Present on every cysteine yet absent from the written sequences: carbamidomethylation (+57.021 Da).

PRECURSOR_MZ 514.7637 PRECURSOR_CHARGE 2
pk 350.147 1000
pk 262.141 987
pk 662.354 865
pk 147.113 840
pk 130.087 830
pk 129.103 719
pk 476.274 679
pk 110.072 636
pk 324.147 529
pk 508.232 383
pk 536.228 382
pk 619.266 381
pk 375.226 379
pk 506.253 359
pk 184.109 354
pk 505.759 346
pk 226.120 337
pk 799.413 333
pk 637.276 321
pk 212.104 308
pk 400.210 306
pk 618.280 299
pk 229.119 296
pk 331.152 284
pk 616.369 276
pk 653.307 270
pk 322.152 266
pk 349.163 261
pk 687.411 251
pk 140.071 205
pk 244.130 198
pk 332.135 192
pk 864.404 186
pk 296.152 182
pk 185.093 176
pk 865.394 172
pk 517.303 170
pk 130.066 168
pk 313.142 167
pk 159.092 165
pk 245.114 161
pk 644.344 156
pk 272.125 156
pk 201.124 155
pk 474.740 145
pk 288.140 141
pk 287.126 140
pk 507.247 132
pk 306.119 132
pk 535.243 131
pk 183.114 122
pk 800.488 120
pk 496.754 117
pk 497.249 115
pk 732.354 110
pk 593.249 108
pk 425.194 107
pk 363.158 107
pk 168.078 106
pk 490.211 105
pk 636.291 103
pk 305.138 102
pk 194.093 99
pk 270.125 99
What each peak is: 110.072 (imm. H), 129.103 (y1-H2O), 130.087 (y1-NH3), 147.113 (y1), 159.092 (imm. W), 201.124 (int(LD-CO)), 212.104 (b2-H2O), 229.119 (int(LD)), 244.130 (y2-H2O), 245.114 (y2-NH3), 262.141 (y2), 296.152 (int(HW-CO)), 324.147 (int(HW)), 349.163 (b3-H2O), 350.147 (b3-NH3), 375.226 (y3), 400.210 (y6²⁺), 425.194 (int(THW)), 476.274 (y4), 505.759 (prec-H2O²⁺), 506.253 (prec-NH3²⁺), 535.243 (b4-H2O), 536.228 (b4-NH3), 636.291 (b5-H2O), 637.276 (b5-NH3), 644.344 (y5-H2O), 662.354 (y5), 799.413 (y6), 864.404 (b7-H2O), 865.394 (b7-NH3)
Likeliest peptide: QTHWTLDK, almost certain, 99%
Mass error: +4.0 ppm; Backbone bonds with an ion: 6 of 7; Stretches of unproven order: Q1-T2

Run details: Organism: Homo sapiens. Fragment ions were generated by HCD.